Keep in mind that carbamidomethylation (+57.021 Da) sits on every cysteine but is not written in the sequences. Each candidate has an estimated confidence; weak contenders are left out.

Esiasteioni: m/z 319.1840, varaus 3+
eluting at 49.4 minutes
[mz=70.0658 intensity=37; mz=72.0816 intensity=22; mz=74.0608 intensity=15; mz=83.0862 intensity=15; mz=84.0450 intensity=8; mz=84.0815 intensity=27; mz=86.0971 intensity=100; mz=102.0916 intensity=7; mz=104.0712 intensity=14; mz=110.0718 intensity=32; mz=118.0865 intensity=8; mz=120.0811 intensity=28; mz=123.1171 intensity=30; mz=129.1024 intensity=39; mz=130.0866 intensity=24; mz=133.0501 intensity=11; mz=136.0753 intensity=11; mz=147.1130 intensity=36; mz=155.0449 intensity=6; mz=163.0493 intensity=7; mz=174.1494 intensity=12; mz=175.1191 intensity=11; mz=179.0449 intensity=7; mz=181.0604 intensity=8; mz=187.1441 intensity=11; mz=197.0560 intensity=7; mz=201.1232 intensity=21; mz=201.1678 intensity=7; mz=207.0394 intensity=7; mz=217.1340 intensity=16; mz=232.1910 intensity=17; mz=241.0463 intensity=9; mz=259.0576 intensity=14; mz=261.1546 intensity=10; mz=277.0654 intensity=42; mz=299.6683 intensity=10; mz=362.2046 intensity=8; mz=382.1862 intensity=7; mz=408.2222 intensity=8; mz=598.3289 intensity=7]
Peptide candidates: {"LPFHVTNK": "95%"}
Modified residues: none | Theoretical neutral mass: 954.5287 Da | Intensity explained: 59% | Bond coverage: 4 of 7 | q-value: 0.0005 | Order not shown by the fragments: L1-F3, H4-V5
Identified fragments: 86.0971 Imm-L/I, 129.1024 y(1)-18, 70.0658 Imm-P, 147.1130 y(1), 110.0718 Imm-H, 120.0811 Imm-F, 84.0815 Imm-K-17, 130.0866 y(1)-17, 72.0816 Imm-V, 201.1232 int. VT, 74.0608 y(1)(2+), 299.6683 y(5)(2+), 261.1546 y(2), 362.2046 y(3), 598.3289 y(5), 382.1862 int. PFH

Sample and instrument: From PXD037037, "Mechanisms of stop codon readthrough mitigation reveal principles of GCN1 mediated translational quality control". Species listed for the study: Caenorhabditis elegans and Homo sapiens. The peptides come from proteins digested with trypsin. Measured on Q Exactive HF (HCD).